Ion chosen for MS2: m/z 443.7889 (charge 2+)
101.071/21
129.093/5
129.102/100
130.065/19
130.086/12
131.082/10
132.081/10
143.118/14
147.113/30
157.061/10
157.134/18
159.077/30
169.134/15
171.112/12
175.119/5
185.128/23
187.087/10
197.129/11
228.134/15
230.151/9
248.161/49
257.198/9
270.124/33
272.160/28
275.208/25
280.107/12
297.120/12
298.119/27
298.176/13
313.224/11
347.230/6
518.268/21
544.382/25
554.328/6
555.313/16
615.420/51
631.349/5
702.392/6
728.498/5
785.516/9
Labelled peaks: 147.11 is y1; 275.21 is y2; 544.38 is y5; 615.42 is y6; 728.50 is y7; 785.52 is y8; 159.08 is b2; 272.16 is b3; 129.10 is y1-H2O; 130.09 is y1-NH3; 257.20 is y2-H2O; 131.08 is a2; 228.13 is internal AVG
Shortlist:
1. TGLAVGLKK	firm, 99%
Molecular formula: C40H75N11O11
Theoretical neutral mass: 885.5648 Da
Precursor mass error: -1.7 ppm
Intensity explained: 47%
Bond coverage: 6 of 8
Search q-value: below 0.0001
Source protein: 60S ribosomal protein L36 (NCU03302, Q7SEP1)
Residues: 7-15
Protein's organism: Neurospora crassa
Precursor neutral mass: 885.563 Da

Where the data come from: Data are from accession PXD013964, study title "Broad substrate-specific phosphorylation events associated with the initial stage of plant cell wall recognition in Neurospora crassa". Derived from Neurospora crassa. Experimental condition: strain: FGSC 2489; genotype: wild type; medium: Vogel's salts, pre-grown on 2% sucrose; treatment: D-galacturonic acid + L-rhamnose; dose: 1 mM each; time: 2 minute. Protease used: trypsin. Acquisition instrument: Q Exactive.